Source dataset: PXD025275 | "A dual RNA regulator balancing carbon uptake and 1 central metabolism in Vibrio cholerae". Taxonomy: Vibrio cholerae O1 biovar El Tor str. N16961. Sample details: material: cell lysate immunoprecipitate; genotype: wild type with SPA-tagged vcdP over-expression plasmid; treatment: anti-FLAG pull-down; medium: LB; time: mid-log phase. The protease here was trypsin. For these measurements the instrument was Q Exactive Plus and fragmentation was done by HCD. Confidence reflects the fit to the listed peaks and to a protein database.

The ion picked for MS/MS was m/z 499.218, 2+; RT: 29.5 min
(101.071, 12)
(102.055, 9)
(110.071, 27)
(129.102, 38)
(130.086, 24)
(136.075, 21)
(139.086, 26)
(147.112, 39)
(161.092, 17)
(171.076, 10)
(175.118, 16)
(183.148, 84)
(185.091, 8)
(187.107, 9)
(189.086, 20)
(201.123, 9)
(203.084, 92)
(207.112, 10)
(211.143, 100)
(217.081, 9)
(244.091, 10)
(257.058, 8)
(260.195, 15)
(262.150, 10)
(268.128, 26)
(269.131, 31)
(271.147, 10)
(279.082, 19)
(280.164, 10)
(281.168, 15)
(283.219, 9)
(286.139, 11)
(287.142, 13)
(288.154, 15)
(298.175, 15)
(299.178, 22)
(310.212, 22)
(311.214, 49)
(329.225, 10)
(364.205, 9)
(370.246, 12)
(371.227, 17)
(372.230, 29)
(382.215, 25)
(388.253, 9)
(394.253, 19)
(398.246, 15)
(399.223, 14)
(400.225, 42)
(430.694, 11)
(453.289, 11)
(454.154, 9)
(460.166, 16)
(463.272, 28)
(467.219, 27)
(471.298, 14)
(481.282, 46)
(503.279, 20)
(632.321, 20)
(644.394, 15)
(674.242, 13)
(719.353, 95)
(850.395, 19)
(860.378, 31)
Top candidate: M[+15.9949]MSEDQIK [95%]
PTMs: oxidation on M1; Molecular formula: C39H68N10O16S2; Explained intensity: 26%; Bond coverage: 7 of 7; Source protein: ATP-dependent zinc metalloprotease FtsH (ftsH, Q9KU86); Species: Vibrio cholerae
Matched peaks:
Q immonium 101.07
E immonium 102.06
y1-H2O 129.10
y1-NH3 130.09
y1 147.11
y2 260.20
b2 279.08
y3-H2O 370.25
y3-NH3 371.23
y3 388.25
precursor-CH4SO 2+ 467.22
y4 503.28
y5 632.32
b6-CH4SO 674.24
y6 719.35
y7 850.40